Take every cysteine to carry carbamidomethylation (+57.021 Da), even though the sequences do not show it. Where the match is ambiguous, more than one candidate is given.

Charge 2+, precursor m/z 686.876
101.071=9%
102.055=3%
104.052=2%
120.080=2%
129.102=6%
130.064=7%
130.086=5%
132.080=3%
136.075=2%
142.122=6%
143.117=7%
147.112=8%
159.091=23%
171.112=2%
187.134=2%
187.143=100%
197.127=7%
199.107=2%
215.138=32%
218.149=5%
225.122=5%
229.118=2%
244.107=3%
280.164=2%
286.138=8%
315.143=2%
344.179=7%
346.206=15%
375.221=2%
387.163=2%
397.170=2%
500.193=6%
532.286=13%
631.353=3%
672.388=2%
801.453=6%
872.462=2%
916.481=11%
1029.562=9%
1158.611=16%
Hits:
* TIELDGLVWGAAK [99%]
Chemical formula: C63H101N15O19; Calculated mass: 1371.7398 Da; Explained intensity: 83%; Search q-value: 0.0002; Precursor neutral mass: 1371.737 Da; Order not fixed by the main ion series: T1-I2, G6-L7, G10-A11
What each peak is: imm(E) at 102.055; y1-H2O at 129.102; y1-NH3 at 130.086; GL-CO internal at 143.117; y1 at 147.112; imm(W) at 159.091; GL internal at 171.112; a2 at 187.143; b2-H2O at 197.127; b2 at 215.138; y2 at 218.149; LD internal at 229.118; WG internal at 244.107; LDG internal at 286.138; WGA internal at 315.143; b3 at 344.179; y4 at 346.206; y5 at 532.286; y6 at 631.353; y8 at 801.453; y9 at 916.481; y10 at 1029.562; y11 at 1158.611

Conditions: The sample was sourced from Brugia malayi. Conditions of this sample: material: whole worms; time: adult female; treatment: PNGase F deglycosylation in 18O water; extract: total tryptic peptides (no enrichment). The digestion used trypsin. Fragmentation by HCD; spectra measured on Q Exactive.